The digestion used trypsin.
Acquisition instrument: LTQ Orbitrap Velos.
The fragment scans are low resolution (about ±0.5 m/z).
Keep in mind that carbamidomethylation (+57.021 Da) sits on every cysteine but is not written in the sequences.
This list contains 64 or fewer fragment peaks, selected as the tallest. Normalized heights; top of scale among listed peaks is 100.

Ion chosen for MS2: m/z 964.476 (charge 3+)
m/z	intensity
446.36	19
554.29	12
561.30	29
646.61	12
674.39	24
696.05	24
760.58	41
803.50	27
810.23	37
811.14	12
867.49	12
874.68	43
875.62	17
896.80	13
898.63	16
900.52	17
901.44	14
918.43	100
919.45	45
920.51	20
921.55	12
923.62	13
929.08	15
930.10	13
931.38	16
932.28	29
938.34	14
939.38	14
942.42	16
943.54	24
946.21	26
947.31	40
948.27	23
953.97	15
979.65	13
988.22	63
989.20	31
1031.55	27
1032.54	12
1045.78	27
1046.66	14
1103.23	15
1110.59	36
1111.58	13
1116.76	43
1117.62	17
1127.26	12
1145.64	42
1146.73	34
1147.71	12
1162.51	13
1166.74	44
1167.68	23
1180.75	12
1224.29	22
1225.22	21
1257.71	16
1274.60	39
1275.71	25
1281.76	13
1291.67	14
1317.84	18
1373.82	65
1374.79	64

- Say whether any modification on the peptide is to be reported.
  None to report.

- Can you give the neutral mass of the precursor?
  M = (m/z − 1.00728) × 3 = 2890.406 Da.

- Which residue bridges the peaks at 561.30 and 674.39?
  Subtraction gives 113.09, which matches the residue mass of leucine or isoleucine (L/I) (113.08).

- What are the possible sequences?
  AFWLHPDVPVEVEVENLNELDDALK
Estimated confidence: 0.99

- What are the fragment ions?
  988.22	b17 2+
874.68	b15 2+
760.58	b13 2+
810.23	b14 2+
561.30	y5
803.50	y7
674.39	y6
696.05	b12 2+
446.36	y4
900.52	y8-NH3
931.38	b16 2+
1291.67	b11
1162.51	b10
867.49	b7
646.61	b11 2+

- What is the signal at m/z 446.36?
  That peak, m/z 446.36, is y4: the last 4 residues (DALK), charge 1+.

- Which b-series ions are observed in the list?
  b7, b10, b11, b12, b13, b14, b15, b16 and b17.

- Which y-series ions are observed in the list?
  y4, y5, y6 and y7.